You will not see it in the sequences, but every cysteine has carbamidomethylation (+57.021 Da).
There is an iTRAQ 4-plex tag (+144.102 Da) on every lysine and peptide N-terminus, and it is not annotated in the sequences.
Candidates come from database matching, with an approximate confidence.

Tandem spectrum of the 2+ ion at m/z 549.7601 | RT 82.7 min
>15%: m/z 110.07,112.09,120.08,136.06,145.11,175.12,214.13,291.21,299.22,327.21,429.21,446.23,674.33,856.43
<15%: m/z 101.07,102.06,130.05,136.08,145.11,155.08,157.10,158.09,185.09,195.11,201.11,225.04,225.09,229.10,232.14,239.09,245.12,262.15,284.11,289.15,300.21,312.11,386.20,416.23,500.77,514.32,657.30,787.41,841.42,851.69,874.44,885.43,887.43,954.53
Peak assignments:
112.09	Imm-R-NH3
145.11	whole tag
157.10	internal PS-CO
158.09	y1-NH3
175.12	y1
185.09	internal PS
201.11	internal PM-CO
229.10	internal PM
245.12	y2-NH3
262.15	y2
284.11	a1
312.11	b1
327.21	b2-H3PO4
429.21	y4-NH3
446.23	y4
500.77	prec-H3PO4²⁺
657.30	y6-NH3
674.33	y6
787.41	y7
Potential peptides:
1. S(ph)IPMPSSR, probability 99%
PTMs: phosphorylation on S1
Precursor error: -0.5 ppm
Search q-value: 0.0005
Species: Mus musculus
Precursor neutral mass: 1097.506 Da
Residues the ladder does not order: P3-M4, P5-S6

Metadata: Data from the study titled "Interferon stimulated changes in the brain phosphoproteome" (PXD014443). The material is from Mus musculus. Peptides were generated by digestion with trypsin. Acquisition was done on Q Exactive.